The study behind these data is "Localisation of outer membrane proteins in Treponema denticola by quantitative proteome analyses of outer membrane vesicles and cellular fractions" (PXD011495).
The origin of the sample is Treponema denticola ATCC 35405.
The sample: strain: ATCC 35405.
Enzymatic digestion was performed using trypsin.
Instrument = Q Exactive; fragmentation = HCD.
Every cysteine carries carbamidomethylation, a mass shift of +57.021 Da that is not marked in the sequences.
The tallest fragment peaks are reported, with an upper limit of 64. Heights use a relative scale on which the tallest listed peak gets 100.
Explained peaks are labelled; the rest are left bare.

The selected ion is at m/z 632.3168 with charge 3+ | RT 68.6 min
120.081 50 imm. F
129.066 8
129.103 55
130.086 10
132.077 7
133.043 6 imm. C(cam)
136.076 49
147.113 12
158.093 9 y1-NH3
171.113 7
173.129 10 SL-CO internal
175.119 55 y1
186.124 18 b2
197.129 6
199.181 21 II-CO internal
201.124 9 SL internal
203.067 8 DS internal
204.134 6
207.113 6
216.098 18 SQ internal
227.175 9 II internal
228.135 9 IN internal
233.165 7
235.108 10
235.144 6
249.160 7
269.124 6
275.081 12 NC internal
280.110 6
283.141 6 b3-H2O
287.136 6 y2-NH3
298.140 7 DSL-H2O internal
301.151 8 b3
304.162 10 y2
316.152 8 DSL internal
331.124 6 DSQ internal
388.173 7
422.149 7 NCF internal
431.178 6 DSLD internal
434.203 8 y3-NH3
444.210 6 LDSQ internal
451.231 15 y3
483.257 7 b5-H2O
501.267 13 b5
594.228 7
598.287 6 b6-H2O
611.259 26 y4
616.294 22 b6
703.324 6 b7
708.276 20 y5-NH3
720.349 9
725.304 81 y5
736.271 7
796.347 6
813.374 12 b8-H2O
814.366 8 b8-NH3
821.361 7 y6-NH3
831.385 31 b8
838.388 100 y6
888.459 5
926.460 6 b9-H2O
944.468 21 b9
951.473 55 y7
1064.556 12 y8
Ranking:
  GKDSLDSQIIINCFER (high, 99%)
Chemical formula: C80H131N23O28S
Monoisotopic mass: 1893.9255 Da
Error: +1.6 ppm
Intensity explained: 75%
Bonds covered: 13 of 15
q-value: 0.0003
Species: Treponema denticola
Precursor neutral mass: 1893.929 Da
Residues the ladder does not order: G1-K2, S4-L5